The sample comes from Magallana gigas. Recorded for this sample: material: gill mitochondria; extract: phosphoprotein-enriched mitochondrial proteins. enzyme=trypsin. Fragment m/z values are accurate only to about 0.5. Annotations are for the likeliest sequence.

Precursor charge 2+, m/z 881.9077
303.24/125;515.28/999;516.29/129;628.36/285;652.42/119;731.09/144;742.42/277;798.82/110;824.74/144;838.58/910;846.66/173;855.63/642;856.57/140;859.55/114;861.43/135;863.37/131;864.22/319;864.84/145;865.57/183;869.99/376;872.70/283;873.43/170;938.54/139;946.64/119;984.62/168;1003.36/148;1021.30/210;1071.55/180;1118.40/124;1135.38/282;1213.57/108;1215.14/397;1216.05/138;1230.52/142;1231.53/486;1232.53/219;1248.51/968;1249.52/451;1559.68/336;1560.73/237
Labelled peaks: y(3) (303.24), y(5) (515.28), y(5) 13C (516.29), y(6) (628.36), y(7) (742.42), y(15)^2 (838.58), y(8) (855.63), y(8) 13C (856.57), y(9) (984.62), b(9)-18 (1003.36), b(9) (1021.30), y(10) (1071.55), b(10)-17 (1118.40), b(10) (1135.38), y(11)-18 (1213.57), b(11)-18 (1230.52), y(11) (1231.53), y(11) 13C (1232.53), b(11) (1248.51), b(11) 13C (1249.52), b(14) (1559.68), y(14) (1560.73)
Sequences that fit:
- SDVTEC[+57.0215]SELNLPDVGK [0.99]
Modifications: carbamidomethylation on C6; Molecular formula: C72H119N19O30S; Precursor mass error: -4.7 ppm; Explained intensity: 69%; Backbone bonds with an ion: 11 of 15; Precursor neutral mass: 1761.801 Da; Stretches of unproven order: V3-E5, P12-D13, G15-K16